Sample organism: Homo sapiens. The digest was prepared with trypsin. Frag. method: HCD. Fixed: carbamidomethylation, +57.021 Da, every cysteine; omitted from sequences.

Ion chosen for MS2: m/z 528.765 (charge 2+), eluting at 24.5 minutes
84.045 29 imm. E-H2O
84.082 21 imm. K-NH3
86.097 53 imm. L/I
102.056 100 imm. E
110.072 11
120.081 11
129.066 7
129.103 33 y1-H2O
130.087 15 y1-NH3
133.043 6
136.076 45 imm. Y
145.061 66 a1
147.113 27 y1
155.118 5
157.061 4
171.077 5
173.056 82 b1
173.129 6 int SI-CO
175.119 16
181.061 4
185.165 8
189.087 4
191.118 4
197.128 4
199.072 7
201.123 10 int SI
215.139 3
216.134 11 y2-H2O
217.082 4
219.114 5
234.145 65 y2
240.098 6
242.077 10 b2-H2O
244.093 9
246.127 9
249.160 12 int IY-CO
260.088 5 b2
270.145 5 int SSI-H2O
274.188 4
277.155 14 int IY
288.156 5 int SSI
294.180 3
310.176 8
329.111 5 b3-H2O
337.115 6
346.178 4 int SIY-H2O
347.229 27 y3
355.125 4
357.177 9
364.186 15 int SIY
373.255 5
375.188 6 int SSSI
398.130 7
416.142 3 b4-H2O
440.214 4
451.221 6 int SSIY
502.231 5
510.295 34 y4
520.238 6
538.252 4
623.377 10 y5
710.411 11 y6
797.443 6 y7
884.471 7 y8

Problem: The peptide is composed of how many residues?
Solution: A total of 9 residues.

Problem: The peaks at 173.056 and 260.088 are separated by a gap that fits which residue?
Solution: The difference is 87.032, which corresponds to serine (S), residue mass 87.032.

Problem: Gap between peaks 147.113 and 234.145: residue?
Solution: A difference of 87.032 is observed; it matches serine (S), residue mass 87.032.

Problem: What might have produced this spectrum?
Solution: (+43.01)-ESSSIYISK, probability 0.99

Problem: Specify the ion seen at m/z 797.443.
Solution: m/z: 797.443 | Ion: y7 | Description: the last 7 residues (SSIYISK), charge 1+

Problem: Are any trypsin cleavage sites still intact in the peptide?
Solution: Zero missed sites.

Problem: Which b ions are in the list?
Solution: b1 and b2.

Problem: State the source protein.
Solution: UDP-glucose 6-dehydrogenase (UGDH, O60701), residues 347 to 355.